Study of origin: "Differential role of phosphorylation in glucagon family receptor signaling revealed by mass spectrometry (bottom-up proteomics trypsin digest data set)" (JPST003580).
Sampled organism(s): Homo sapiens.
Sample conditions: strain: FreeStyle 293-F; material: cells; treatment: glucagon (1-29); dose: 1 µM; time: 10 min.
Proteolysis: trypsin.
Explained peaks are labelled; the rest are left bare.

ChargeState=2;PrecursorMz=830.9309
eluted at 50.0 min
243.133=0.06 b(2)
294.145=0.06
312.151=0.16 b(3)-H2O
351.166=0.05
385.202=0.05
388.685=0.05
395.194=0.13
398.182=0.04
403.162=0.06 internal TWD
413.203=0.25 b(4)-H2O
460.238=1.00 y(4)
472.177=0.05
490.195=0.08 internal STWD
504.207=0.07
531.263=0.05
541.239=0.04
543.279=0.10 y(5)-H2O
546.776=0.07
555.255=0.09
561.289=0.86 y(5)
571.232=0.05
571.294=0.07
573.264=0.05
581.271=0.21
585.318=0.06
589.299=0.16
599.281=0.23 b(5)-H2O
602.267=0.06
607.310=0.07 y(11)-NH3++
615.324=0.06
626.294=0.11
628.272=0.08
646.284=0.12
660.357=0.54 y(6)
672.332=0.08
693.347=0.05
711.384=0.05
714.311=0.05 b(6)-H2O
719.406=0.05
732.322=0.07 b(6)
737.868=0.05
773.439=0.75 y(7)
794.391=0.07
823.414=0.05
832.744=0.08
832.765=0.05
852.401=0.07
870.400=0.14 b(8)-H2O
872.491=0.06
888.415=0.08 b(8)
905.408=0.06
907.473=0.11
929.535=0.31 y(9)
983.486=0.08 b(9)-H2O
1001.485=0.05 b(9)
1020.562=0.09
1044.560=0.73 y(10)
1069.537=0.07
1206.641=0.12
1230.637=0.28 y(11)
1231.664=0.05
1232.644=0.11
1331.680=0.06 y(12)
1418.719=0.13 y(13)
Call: EISTWDGVIVTPSEK - 99%
Formula: C74H117N17O26 | Precursor mass error: +7.0 ppm | Share of listed intensity explained: 67% | Bond coverage: 9 of 14 | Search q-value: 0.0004 | Source protein: Interleukin enhancer-binding factor 2 (ILF2, Q12905) | Residues: 342-356 | Organism: Homo sapiens | Observed mass: 1659.847 Da